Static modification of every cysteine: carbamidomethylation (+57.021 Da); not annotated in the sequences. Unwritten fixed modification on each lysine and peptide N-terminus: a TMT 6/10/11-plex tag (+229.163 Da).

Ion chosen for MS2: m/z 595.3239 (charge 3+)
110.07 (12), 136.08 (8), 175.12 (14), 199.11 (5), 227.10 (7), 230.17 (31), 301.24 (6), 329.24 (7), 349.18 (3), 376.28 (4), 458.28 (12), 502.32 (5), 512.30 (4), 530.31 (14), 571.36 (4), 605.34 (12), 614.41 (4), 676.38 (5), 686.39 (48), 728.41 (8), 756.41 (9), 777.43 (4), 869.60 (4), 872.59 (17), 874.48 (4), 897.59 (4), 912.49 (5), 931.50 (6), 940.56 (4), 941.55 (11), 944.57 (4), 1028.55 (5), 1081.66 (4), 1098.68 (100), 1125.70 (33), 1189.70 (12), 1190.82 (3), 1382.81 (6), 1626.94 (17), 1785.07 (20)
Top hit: GVGSPEPGPTAPYLGR - 98%
Elemental formula: C77[13C]4H127N20[15N]O24 | Precursor error: +1.8 ppm | Bonds covered: 8 of 15 | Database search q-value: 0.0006 | Protein: Palmitoyltransferase ZDHHC5 (ZDHHC5, Q9C0B5) | Position in protein: 618-633 | Precursor neutral mass: 1782.950 Da | Stretches of unproven order: G1-S4, P5-E6, P12-G15
Explained peaks:
110.07 12 n/a
136.08 8 imm(Y)
175.12 14 y1
199.11 5 n/a
227.10 7 n/a
230.17 31 tag ion
301.24 6 n/a
329.24 7 n/a
349.18 3 n/a
376.28 4 n/a
458.28 12 n/a
502.32 5 a4
512.30 4 b4-H2O
530.31 14 b4
571.36 4 n/a
605.34 12 y5
614.41 4 n/a
676.38 5 y6
686.39 48 n/a
728.41 8 a6
756.41 9 b6
777.43 4 y7
869.60 4 n/a
872.59 17 n/a
874.48 4 y8
897.59 4 n/a
912.49 5 n/a
931.50 6 y9
940.56 4 n/a
941.55 11 n/a
944.57 4 n/a
1028.55 5 y10
1081.66 4 n/a
1098.68 100 n/a
1125.70 33 n/a
1189.70 12 n/a
1190.82 3 n/a
1382.81 6 n/a
1626.94 17 n/a
1785.07 20 n/a

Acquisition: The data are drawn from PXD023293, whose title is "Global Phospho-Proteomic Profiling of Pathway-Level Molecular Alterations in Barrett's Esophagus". The sample material stems from Homo sapiens. Sample conditions: material: esophageal biopsy; multiplexed: Barrett's esophagus, paired adjacent normal and non-Barrett's control biopsies. The sample was digested using trypsin. Recorded on Q Exactive HF-X. Peaks come from MaxQuant's processed lists, in which most multiply charged fragments are given as 1+.